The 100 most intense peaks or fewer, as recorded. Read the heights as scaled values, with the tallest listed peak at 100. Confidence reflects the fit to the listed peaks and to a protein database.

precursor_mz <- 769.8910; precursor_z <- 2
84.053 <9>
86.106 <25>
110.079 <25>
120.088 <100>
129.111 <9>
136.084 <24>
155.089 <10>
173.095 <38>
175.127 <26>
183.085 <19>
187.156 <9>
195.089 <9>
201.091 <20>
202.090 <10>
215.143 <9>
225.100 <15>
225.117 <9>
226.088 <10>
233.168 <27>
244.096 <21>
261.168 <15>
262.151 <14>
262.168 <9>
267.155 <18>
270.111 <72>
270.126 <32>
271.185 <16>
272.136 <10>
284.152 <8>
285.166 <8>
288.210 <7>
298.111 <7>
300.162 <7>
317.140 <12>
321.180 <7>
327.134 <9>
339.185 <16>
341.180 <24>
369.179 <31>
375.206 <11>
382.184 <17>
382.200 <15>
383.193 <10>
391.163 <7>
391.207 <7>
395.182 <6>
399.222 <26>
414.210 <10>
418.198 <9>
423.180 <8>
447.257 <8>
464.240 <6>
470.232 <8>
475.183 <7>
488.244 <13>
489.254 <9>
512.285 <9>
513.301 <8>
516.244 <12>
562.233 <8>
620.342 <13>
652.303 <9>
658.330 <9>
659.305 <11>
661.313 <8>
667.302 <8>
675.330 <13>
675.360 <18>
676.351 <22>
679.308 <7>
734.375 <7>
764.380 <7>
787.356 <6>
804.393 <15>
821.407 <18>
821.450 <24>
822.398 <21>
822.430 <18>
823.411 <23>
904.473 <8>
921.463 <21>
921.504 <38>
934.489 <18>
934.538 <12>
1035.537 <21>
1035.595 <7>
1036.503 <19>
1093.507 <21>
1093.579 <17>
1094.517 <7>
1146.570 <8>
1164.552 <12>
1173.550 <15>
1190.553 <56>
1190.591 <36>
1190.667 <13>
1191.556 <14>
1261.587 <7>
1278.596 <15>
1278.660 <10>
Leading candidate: IFNETLSNNAFLR [high, 90%]
Bond coverage: 8 of 12; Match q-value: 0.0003
What each peak is: {"233.168": "a2", "1035.537": "y9", "821.407": "y7", "934.489": "y8", "271.185": "y2-NH3", "261.168": "b2", "804.393": "y7-NH3", "620.342": "y5", "1164.552": "y10", "375.206": "b3", "1278.660": "y11", "129.111": "imm R", "1146.570": "y10-H2O", "288.210": "y2", "734.375": "y6", "1261.587": "y11-NH3", "787.356": "b7-H2O"}

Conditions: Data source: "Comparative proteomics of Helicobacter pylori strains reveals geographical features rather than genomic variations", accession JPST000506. The peptides come from proteins digested with trypsin.